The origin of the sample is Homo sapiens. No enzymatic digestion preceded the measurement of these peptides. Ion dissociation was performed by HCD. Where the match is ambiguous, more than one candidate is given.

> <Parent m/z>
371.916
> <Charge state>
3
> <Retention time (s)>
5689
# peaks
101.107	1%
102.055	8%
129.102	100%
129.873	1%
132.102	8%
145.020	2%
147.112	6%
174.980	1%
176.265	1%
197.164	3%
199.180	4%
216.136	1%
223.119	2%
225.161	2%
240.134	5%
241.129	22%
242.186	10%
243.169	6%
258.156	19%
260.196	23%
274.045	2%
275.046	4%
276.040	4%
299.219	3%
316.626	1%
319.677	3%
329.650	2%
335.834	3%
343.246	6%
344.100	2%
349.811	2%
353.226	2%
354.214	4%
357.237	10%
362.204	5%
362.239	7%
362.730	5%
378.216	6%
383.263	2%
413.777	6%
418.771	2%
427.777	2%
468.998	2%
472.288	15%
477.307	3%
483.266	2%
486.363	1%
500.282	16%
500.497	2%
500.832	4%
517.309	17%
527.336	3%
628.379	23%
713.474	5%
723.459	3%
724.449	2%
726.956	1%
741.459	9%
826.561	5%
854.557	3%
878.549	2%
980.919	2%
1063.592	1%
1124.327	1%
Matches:
1) TRLEKLLKL, confident, 99%
Mods: none
Matched intensity: 43%
Bonds covered: 6 of 8
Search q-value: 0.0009
Protein match: Arf-GAP with coiled-coil, ANK repeat and PH domain-containing protein 1 (ACAP1, Q15027)
Position in protein: 33-41
Protein's organism: Homo sapiens
Measured neutral mass: 1112.726 Da
Residues whose order the peaks leave open: T1-R2, L3-E4
Fragment assignments:
mz,ion
628.379,b5
260.196,y2
241.129,b2-NH3
258.156,b2
500.282,b4
472.288,a4
242.186,y2-H2O
741.459,b6
132.102,y1
102.055,imm(E)
243.169,y2-NH3
343.246,a3
354.214,b3-NH3
299.219,y5-NH3(2+)
723.459,b6-H2O
353.226,b3-H2O
418.771,b7-H2O(2+)
427.777,b7(2+)
101.107,imm(K)
486.363,y4